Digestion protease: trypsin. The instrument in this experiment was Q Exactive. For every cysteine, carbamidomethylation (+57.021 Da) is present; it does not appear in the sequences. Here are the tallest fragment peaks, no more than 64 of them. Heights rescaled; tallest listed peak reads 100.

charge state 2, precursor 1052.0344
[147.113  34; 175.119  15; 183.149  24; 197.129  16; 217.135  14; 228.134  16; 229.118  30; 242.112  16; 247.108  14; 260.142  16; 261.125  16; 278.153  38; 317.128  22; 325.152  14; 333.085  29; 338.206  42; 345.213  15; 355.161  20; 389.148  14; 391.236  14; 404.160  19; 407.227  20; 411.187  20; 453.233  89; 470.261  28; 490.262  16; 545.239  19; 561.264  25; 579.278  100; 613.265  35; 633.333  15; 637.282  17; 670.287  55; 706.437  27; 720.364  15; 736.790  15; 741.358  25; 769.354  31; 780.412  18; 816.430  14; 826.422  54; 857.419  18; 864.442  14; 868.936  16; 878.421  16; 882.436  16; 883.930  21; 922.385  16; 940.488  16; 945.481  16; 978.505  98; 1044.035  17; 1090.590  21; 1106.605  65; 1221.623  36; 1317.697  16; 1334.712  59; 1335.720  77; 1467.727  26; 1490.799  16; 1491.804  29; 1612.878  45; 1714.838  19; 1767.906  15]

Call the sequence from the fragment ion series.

For precursor m/z 1052.0344 and charge 2+: neutral mass 2102.054 Da.

y series | from C-terminus | start H2O + H+ (19.018):
y1 147.113: +128.095 = K
y2 278.153: +131.040 = M
y3 391.236: +113.083 = L/I
y5 633.333: +242.097 = possibly N + Q
y6 780.412: +147.079 = F
y8 978.505: +198.093 = possibly P + T
y9 1106.605: +128.100 = K
y10 1221.623: +115.018 = D
y11 1334.712: +113.089 = L/I
y ion 1490.799: +156.087 = possibly R, or G + V
Last y ion to MH+: 612.26 = an unresolved gap

b-ion series, N-terminus onward, starting at 1.007 (a proton):
b ion 338.206: +337.199 = an unresolved gap
b ion 453.233: +115.027 = D
b ion 613.265: +160.032 = C(+57.02)
b ion 670.287: +57.022 = G
b ion 769.354: +99.067 = V
b ion 882.436: +113.082 = L/I

Reading, N- to C-terminus: [gap 337.199]DCGVLDK[gap 198.093]F[gap 242.097]LMK (unresolved stretches are given as masses). Any L could be I.

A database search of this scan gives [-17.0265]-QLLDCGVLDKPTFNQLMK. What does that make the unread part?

The gap of 337.199 is [-17.0265]-QLL, calculated 337.200.
The gap of 198.093 is PT, calculated 198.100.
The gap of 242.097 is NQ, calculated 242.102.
The whole peptide comes to 2102.054 Da, against 2102.054 measured.

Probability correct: 0.99
Ions assigned: 147.11 y1+ | 278.15 y2+ | 391.24 y3+ | 633.33 y5+ | 780.41 y6+ | 978.51 y8+ | 1106.61 y9+ | 1221.62 y10+ | 1334.71 y11+ | 1490.80 y13+ | 338.21 b3+ | 453.23 b4+ | 613.27 b5+ | 670.29 b6+ | 769.35 b7+ | 882.44 b8+ | 260.14 y2-H2O+ | 261.13 y2-NH3+ | 197.13 a2+ | 741.36 a7+ | 229.12 int. LD | 317.13 int. CGV | 333.09 int. DCG | 389.15 int. LDC | 1335.72 y11+ isotope | 1491.80 y13+ isotope